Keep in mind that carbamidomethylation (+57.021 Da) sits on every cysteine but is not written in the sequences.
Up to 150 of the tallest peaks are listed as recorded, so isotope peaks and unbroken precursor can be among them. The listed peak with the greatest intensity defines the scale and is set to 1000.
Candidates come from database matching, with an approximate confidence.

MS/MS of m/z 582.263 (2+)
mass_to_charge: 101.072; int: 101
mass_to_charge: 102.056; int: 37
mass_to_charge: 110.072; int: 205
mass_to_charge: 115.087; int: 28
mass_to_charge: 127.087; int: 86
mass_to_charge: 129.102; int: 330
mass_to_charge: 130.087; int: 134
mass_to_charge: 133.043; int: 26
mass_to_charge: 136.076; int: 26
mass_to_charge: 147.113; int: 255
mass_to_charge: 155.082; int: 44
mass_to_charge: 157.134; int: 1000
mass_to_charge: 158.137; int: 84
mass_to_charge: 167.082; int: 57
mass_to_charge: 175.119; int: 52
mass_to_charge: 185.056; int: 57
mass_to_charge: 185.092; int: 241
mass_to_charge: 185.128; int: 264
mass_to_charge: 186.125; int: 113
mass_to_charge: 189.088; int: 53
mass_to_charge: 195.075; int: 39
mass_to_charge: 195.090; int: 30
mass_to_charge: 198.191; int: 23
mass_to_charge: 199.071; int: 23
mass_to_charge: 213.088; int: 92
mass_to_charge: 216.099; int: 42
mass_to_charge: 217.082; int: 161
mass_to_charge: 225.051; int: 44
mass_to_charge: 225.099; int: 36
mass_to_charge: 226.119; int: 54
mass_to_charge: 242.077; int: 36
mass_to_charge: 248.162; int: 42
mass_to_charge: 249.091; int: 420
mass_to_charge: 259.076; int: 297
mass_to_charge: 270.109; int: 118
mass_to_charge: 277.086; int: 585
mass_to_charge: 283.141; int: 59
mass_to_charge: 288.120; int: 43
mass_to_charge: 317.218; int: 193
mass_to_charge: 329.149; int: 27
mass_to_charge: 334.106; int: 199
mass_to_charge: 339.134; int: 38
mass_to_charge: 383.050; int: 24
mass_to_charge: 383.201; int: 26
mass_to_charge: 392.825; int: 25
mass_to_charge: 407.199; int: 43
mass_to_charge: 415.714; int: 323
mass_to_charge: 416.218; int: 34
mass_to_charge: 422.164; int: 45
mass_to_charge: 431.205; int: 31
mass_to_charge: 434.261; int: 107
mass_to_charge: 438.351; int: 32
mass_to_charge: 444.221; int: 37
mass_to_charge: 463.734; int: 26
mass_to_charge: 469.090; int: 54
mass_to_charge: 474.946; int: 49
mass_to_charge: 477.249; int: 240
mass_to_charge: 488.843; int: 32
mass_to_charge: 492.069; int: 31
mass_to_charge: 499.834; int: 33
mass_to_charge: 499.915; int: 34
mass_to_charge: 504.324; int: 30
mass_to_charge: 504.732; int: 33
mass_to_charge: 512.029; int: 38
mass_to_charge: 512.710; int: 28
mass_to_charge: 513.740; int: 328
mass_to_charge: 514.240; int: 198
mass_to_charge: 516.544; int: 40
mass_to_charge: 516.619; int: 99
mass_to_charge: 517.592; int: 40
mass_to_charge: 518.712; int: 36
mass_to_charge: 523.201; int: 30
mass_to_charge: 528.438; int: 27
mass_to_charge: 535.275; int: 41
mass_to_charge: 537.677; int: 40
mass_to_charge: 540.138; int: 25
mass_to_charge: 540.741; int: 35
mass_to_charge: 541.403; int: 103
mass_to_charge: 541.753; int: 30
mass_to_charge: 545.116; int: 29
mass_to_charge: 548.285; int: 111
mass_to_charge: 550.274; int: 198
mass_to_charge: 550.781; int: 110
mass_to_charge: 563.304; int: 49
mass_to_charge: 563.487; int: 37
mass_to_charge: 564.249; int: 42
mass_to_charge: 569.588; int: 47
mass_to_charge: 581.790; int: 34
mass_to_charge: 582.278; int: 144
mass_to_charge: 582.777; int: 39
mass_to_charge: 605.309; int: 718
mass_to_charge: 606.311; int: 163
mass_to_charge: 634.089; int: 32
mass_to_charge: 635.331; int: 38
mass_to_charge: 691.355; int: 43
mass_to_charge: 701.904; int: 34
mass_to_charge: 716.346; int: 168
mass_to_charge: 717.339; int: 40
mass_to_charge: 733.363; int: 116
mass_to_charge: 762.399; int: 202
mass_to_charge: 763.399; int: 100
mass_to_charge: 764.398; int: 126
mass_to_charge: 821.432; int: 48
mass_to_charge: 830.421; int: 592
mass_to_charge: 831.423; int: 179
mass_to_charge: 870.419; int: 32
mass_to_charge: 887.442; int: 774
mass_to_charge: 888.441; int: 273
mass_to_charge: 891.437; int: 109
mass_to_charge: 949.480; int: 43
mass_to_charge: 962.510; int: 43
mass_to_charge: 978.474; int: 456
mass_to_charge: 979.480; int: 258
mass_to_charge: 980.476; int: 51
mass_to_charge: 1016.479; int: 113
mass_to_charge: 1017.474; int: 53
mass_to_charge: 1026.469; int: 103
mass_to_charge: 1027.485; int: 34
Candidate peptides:
#1 M(ox)EGPQGACGLK (very strong)
Modifications: oxidation on M1
Calculated monoisotopic mass: 1162.5111 Da
Cleavages seen: 9 of 10
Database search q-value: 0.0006
Taxon: Homo sapiens
Marked peaks:
887.442,y9
605.309,y6
830.421,y8
277.086,b2
249.091,a2
129.102,y1-H2O
415.714,y8++
259.076,b2-H2O
888.441,y9 iso1
147.113,y1
477.249,y4
334.106,b3
317.218,y3
831.423,y8 iso1
716.346,y7-NH3
606.311,y6 iso1
130.087,y1-NH3
270.109,b3-CH4SO
733.363,y7
1016.479,y10
548.285,y5
101.072,imm Q
213.088,b2-CH4SO
127.087,int GP-CO
283.141,int GPQ
226.119,int PQ
1017.474,y10 iso1
155.082,int GP
407.199,y8-NH3++
102.056,imm E
444.221,y9++
416.218,y8++ iso1
870.419,y9-NH3
133.043,imm C(cam)

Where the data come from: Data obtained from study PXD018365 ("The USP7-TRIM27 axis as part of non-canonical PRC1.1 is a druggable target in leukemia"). Biological source: Homo sapiens. The sample: strain: K562; genotype: expressing GFP-RING1B; treatment: vehicle (DMSO); extract: GFP-Trap pull-down. Proteolysis was carried out with trypsin. Mass spectrometer Q Exactive, fragmentation HCD.